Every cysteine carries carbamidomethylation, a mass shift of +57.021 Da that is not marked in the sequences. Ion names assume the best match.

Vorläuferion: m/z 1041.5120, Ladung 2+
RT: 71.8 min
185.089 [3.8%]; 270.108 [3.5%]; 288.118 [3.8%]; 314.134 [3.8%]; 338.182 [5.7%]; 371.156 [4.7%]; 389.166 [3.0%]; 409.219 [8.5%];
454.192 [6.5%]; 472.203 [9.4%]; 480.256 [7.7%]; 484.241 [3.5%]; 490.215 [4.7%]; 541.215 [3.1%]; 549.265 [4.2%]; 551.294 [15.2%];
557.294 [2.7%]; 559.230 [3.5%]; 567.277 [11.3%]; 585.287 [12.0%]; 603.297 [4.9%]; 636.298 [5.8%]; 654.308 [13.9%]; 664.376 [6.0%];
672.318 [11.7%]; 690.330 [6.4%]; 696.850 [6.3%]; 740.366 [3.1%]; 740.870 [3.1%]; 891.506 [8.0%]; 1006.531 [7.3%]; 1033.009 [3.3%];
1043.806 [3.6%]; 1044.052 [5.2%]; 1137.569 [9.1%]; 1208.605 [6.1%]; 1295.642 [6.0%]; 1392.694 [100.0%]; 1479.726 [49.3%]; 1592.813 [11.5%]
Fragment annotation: y2 at 338.182; y3 at 409.219; y4 at 480.256; y5 at 551.294; y6 at 664.376; y8 at 891.506; y9 at 1006.531; y10 at 1137.569; y11 at 1208.605; y12 at 1295.642; y13 at 1392.694; y13²⁺ at 696.850; y14 at 1479.726; y14²⁺ at 740.366; y15 at 1592.813; b4 at 389.166; b5 at 490.215; b6 at 603.297; b7 at 690.330; b2-H2O at 185.089; b3-H2O at 314.134; b4-H2O at 371.156; b5-H2O at 472.203; b6-H2O at 585.287; b7-H2O at 672.318; internal TEG-H2O at 270.108; internal TEG at 288.118; y14²⁺ M+1 at 740.870
Peptide: TTEGTLSPSAMDNLIAAAYR
Confidence: 99%
Also possible: none in contention
PTMs: none; Calculated monoisotopic mass: 2081.0099 Da; Precursor error: -0.2 ppm; Cleavages seen: 14 of 19; Protein: Photosystem I-associated linker protein CpcL (cpcL, P74625); Position in protein: 32-51; Taxon: Synechocystis sp.; Residues whose order the peaks leave open: T1-G4, N13-L14, Y19-R20

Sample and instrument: The sample material stems from Synechocystis sp. PCC 6803 substr. GT-S. The study aims to model the structure of the cyanobacterial phycobilisome core and its coupling to the photosystems. Isolated phycobilisome core preparations were cross-linked with an isotope-coded cross-linker, and the cross-links were identified by mass spectrometry. The cross-link restraints were combined with homology modeling. Sample details: treatment: BS3 chemical cross-linking. Digestion was done with trypsin. Measured on Q Exactive HF.